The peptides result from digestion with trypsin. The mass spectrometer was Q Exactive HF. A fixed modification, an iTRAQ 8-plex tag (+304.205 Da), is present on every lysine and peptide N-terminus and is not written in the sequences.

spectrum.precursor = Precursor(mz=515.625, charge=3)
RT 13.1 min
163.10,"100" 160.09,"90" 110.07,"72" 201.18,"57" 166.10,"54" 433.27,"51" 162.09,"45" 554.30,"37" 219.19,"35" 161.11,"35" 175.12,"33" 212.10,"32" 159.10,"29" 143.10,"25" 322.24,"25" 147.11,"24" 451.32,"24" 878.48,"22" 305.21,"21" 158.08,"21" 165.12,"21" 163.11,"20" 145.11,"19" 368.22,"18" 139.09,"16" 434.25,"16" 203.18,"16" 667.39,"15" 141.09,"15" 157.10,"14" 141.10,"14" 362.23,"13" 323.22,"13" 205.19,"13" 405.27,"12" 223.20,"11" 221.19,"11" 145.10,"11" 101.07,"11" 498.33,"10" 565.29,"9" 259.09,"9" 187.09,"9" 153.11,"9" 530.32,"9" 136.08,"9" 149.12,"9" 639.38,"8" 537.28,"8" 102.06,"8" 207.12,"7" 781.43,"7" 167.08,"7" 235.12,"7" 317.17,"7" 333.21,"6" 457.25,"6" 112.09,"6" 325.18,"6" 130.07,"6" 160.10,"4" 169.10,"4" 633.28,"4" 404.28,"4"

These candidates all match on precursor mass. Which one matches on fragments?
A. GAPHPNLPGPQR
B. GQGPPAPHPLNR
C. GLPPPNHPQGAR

Which one? A, GAPHPNLPGPQR. Compare the matched b and y ions: 9 for A, 2 for B and 2 for C.

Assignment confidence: 0.99
Fragment matches: 175.12 (y1), 457.25 (y4), 554.30 (y5), 781.43 (y7), 362.23 (b1), 433.27 (b2), 530.32 (b3), 667.39 (b4), 878.48 (b6), 537.28 (y5-NH3), 325.18 (b4-H2O^2), 405.27 (a2), 101.07 (Q immonium), 110.07 (H immonium), 112.09 (R-NH3 immonium)